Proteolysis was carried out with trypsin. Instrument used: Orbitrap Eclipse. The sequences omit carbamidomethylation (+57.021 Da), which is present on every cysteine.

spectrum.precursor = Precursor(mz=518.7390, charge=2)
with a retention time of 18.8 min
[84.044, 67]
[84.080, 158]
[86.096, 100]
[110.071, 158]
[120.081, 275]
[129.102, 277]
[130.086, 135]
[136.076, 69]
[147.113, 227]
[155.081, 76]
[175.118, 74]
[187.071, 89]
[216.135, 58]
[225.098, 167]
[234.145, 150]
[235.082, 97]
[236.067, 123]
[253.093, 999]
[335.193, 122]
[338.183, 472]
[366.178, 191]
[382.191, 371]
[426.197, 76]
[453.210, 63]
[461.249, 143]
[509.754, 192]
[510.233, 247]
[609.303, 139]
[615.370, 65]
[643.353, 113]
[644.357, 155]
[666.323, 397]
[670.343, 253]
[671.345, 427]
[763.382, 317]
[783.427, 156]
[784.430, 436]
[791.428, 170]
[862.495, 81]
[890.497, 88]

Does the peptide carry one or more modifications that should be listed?
No, none to report.

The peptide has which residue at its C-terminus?
R, arginine.

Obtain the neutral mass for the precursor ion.
Neutral mass: 1035.463 Da; formula: (m/z − 1.00728) × 2.

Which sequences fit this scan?
EGSPGVGDYR (0.99)

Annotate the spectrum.
84.044: imm. E-H2O, 136.076: imm. Y, 175.118: y1, 187.071: b2, 338.183: y2, 382.191: y7++, 426.197: internal PGVGD, 453.210: y3, 510.233: y4, 609.303: y5, 666.323: y6, 763.382: y7
Apparently also in the isolation window: DHISFTTSK, 2+, precursor 518.26. Ions: 147.113: y1, 234.145: y2, 253.093: b2, 335.193: y3, 366.178: b3, 670.343: y6, 783.427: y7